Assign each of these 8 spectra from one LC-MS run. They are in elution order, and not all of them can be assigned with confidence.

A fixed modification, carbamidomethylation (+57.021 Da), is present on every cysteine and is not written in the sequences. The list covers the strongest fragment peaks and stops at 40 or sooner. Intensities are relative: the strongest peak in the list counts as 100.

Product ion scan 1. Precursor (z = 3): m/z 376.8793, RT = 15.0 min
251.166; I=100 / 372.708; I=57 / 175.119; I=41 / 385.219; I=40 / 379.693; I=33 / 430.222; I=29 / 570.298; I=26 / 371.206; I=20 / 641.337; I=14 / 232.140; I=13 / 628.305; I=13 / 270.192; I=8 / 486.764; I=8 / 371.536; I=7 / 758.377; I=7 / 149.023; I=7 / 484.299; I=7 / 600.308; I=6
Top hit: RIDNQ[+0.9840]LRGR (90%); alternatively RIDN[+0.9840]QLRGR (10%)
Positional isomers that this scan does not fully resolve.
Bonds covered: 6 of 8
Fragment annotation for the first candidate: y1 (175.119), y2 (232.140), y4 2+ (251.166), b2 (270.192), prec-NH3 3+ (371.206), y6 2+ (372.708), b3 (385.219), y7 2+ (430.222), y4-NH3 (484.299), y8 2+ (486.764), a5 (600.308), b5 (628.305)

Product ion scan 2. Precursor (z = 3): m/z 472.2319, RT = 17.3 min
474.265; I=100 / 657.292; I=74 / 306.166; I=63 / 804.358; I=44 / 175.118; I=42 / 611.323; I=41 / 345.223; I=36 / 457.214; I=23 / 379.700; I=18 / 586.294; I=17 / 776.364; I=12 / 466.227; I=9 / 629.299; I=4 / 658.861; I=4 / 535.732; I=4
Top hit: NRGEAEFHQ[+0.9840]AVR (99%)
Bonds covered: 6 of 11
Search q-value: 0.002
Fragment annotation: y1 (175.118), y5 2+ (306.166), y3 (345.223), y6 2+ (379.700), b4 (457.214), prec-H2O 3+ (466.227), y4 (474.265), b9 2+ (535.732), y5 (611.323), a6 (629.299), b6 (657.292), a7 (776.364), b7 (804.358)

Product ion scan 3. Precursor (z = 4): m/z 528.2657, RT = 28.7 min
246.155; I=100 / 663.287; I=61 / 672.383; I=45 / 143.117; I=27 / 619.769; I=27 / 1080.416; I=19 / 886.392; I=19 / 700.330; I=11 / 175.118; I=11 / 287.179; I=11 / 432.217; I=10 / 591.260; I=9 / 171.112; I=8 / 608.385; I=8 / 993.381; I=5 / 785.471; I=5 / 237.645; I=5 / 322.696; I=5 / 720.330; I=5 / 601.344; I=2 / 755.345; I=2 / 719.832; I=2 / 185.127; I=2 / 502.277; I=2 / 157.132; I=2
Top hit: VM[+15.9949]RVVALSGGYEREDAN[+0.9840]AR (99%)
Bonds covered: 9 of 18
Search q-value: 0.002
Fragment annotation: internal VA-CO (143.117), internal AL-CO (157.132), internal VA (171.112), y1 (175.118), internal AL (185.127), y2 (246.155), y4 (432.217), b4 (502.277), y10 2+ (591.260), b5 (601.344), b6-CH4SO (608.385), y11 2+ (619.769), y12 2+ (663.287), b6 (672.383), y13 2+ (719.832), y14 2+ (755.345), b7 (785.471)

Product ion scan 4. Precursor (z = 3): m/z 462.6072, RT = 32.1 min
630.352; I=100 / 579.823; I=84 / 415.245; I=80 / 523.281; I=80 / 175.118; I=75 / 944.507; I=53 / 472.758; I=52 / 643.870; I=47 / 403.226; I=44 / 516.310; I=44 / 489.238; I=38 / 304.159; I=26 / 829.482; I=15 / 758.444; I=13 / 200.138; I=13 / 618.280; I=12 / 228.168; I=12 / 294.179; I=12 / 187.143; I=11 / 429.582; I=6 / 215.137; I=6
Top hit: VKLTN[+0.9840]AKNLVER (99%)
Bonds covered: 11 of 11
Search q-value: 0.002
Fragment annotation: y1 (175.118), internal LT-CO (187.143), internal AK (200.138), internal LT (215.137), b2 (228.168), y2 (304.159), y3 (403.226), y7 2+ (415.245), y11 3+ (429.582), y8 2+ (472.758), y4 (516.310), y9 2+ (523.281), y10 2+ (579.823), y5 (630.352), y11 2+ (643.870), y6 (758.444), y7 (829.482), y8 (944.507)

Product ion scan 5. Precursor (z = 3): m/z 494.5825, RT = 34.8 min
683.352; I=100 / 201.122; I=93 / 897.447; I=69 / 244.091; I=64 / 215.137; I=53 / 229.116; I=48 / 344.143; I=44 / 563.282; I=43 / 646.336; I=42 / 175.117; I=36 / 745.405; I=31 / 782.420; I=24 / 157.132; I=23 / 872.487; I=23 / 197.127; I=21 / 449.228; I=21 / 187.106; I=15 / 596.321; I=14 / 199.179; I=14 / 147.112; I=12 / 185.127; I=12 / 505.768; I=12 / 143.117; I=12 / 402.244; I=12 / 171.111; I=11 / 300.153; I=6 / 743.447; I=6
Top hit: AGDLDIDVAGH[+15.9949]QVR (35%); alternatively something else (65%)
Fragment annotation: internal VA-CO (143.117), internal VA (171.111), y1 (175.117), internal DL-CO (201.122), internal DL (229.116), b3 (244.091), internal DLD (344.143), y3 (402.244), y8 2+ (449.228), y9 2+ (505.768), y10 2+ (563.282), y6 (683.352), y7 (782.420), y8 (897.447)

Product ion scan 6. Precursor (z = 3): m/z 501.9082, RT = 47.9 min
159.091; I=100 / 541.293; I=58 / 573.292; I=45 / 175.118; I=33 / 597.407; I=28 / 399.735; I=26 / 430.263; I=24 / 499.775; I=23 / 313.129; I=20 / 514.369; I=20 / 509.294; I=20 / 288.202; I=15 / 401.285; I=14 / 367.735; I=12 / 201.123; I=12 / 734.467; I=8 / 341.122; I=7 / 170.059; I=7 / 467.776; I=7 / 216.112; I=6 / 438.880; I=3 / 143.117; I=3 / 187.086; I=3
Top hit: DGWM[+15.9949]AEHM[+15.9949]LILR (70%); alternatively something else (30%)
Fragment annotation: immonium W (159.091), y1 (175.118), y2 (288.202), b3-H2O (341.122), y6-CH4SO 2+ (367.735), y6 2+ (399.735), y3 (401.285), y8-CH4SO 2+ (467.776), y8 2+ (499.775), y4 (514.369), y9-CH4SO 2+ (541.293), y9 2+ (573.292), y5-CH4SO (597.407), y6-CH4SO (734.467)

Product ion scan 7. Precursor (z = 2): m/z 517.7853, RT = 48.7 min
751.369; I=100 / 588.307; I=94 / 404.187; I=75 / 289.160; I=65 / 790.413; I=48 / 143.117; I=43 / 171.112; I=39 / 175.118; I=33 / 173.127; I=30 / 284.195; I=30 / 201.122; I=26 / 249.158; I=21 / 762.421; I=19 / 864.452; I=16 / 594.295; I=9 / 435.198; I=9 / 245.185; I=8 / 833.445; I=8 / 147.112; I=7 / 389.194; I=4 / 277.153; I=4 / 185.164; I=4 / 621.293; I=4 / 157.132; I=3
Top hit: GLLYAIN[+0.9840]GGR (99%)
Bonds covered: 6 of 9
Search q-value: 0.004
Fragment annotation: a2 (143.117), b2 (171.112), y1 (175.118), internal LY-CO (249.158), internal LY (277.153), b3 (284.195), y3 (289.160), y4 (404.187), y6 (588.307), y7 (751.369), y8 (864.452)

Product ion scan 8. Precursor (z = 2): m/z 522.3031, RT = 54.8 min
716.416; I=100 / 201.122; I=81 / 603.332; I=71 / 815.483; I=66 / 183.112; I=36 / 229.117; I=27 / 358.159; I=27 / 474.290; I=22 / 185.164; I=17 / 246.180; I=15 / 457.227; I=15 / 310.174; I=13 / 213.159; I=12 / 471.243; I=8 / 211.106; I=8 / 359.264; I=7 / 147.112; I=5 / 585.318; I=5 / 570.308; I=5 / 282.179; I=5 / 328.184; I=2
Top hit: EVVLQ[+0.9840]DIVK (99%)
Bonds covered: 7 of 8
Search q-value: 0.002
Fragment annotation: y1 (147.112), internal VL-CO (185.164), a2 (201.122), b2-H2O (211.106), internal VL (213.159), b2 (229.117), y2 (246.180), b3-H2O (310.174), b3 (328.184), internal LQ[+0.9840]D (358.159), y3 (359.264), internal VLQ[+0.9840]D (457.227), internal LQ[+0.9840]DI (471.243), y4 (474.290), b5 (570.308), y5-H2O (585.318), y5 (603.332), y6 (716.416), y7 (815.483)

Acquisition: Peptides were generated by digestion with trypsin. The mass spectrometer used for acquisition was Q Exactive.